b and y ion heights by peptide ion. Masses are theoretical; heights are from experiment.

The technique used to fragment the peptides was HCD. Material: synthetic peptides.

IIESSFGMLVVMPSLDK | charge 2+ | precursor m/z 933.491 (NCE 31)
147.113 (109) = y_1
227.175 (364) = b_2
262.140 (45) = y_2
356.218 (65) = b_3
375.224 (55) = y_3
559.309 (1000) = y_5
690.349 (418) = y_6
789.417 (331) = y_7
865.412 (52) = b_8
888.486 (307) = y_8
978.496 (38) = b_9
1001.570 (250) = y_9
1132.610 (60) = y_10
1189.632 (334) = y_11
1423.732 (54) = y_13
1510.764 (119) = y_14
1639.807 (64) = y_15

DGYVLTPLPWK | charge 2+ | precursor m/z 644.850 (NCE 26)
147.113 (64) = y_1
173.056 (23) = b_2
333.192 (26) = y_2
336.119 (823) = b_3
430.245 (443) = y_3
435.187 (340) = b_4
548.271 (100) = b_5
640.382 (424) = y_5
649.319 (72) = b_6
741.429 (637) = y_6
854.513 (1000) = y_7
953.582 (559) = y_8

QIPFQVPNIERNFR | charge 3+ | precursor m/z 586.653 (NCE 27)
175.119 (6) = y_1
242.150 (59) = b_2
296.669 (2) = y_4^2+
486.271 (2) = b_4
523.281 (51) = y_8^2+
572.815 (58) = y_9^2+
592.331 (4) = y_4
636.844 (120) = y_10^2+
710.378 (79) = y_11^2+
713.398 (2) = b_6
758.905 (1000) = y_12^2+
792.420 (2) = b_13^2+
815.447 (5) = y_13^2+
1045.554 (5) = y_8

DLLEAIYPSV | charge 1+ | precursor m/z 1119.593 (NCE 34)
118.086 (8) = y_1
205.118 (52) = y_2
229.118 (220) = b_2
302.171 (454) = y_3
342.202 (287) = b_3
465.234 (358) = y_4
471.245 (348) = b_4
542.282 (1000) = b_5
655.366 (186) = b_6
818.429 (23) = b_7

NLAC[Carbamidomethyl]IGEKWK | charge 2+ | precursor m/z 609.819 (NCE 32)
147.113 (103) = y_1
228.134 (756) = b_2
299.171 (366) = b_3
333.192 (188) = y_2
380.721 (9) = y_6^2+
459.202 (105) = b_4
460.737 (120) = y_7^2+
461.287 (148) = y_3
496.255 (290) = y_8^2+
552.797 (161) = y_9^2+
572.286 (22) = b_5
590.330 (54) = y_4
647.351 (495) = y_5
758.350 (16) = b_7
760.435 (323) = y_6
886.445 (13) = b_8
920.466 (572) = y_7
991.503 (1000) = y_8
1072.524 (39) = b_9
1104.587 (14) = y_9

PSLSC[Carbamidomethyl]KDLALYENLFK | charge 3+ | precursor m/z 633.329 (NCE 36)
147.113 (346) = y_1
185.092 (497) = b_2
294.181 (693) = y_2
298.176 (128) = b_3
385.208 (158) = b_4
394.684 (393) = b_7^2+
407.265 (198) = y_3
451.226 (106) = b_8^2+
521.308 (400) = y_4
543.287 (43) = b_10^2+
545.239 (89) = b_5
650.351 (456) = y_5
677.374 (43) = y_11^2+
757.390 (32) = y_12^2+
788.361 (305) = b_7
813.414 (1000) = y_6
857.448 (77) = y_14^2+
901.445 (229) = b_8
926.498 (650) = y_7
972.482 (325) = b_9
997.535 (526) = y_8
1085.566 (156) = b_10
1110.619 (199) = y_9
1225.646 (238) = y_10
1353.741 (35) = y_11